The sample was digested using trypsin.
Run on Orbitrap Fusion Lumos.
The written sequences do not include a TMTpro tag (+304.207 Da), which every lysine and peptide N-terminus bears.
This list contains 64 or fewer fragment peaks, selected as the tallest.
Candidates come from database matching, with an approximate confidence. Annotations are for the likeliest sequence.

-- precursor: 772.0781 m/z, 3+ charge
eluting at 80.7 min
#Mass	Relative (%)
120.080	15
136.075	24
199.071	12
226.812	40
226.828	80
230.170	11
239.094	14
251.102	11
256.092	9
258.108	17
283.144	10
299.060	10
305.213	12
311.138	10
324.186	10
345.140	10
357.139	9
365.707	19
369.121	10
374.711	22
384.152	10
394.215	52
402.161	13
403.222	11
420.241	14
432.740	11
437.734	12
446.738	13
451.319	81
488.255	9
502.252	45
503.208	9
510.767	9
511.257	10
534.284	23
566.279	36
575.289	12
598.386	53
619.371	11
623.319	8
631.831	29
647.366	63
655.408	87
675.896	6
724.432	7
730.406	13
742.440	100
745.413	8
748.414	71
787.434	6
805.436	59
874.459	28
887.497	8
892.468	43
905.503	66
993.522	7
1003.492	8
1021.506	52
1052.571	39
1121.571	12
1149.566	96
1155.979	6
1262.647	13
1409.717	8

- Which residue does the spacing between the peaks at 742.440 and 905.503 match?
  Gap of 163.063 observed, consistent with residue mass 163.063 for tyrosine (Y).

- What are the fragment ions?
  y1 +K	451.319
y2 +F	598.386
y3 +G	655.408
y4 +S	742.440
y5 +Y	905.503
y6 +F	1052.571
b1 +D	420.241
b2 +N	534.284
b3 +L	647.366
b4 +T	748.414
b5 +G	805.436
b6 +S	892.468
b7 +E	1021.506
b8 +Q	1149.566
b9 +I	1262.647
b10 +F	1409.717
y4-H2O	724.432
y5-H2O	887.497
b4-H2O	730.406
b6-H2O	874.459
b7-H2O	1003.492
a3	619.371
a7	993.522
a8	1121.571
internal YS	251.102
internal EQ	258.108
internal FY-CO	283.144
internal FY	311.138
internal SEQ	345.140
internal GSEQ	402.161
internal IFYS	511.257
immonium F	120.080
immonium Y	136.075
tag ion	305.213

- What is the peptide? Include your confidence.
  DNLTGSEQIFYSGFK (prob. 99%)

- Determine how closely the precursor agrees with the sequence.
  The m/z calculates to 772.0785, so the error is -0.6 ppm.

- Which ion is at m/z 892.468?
  Ion b6 is the peak at m/z 892.468: the first 6 residues (DNLTGS), charge 1+.

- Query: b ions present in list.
  b1, b2, b3, b4, b5, b6, b7, b8, b9 and b10.

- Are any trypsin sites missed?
  None.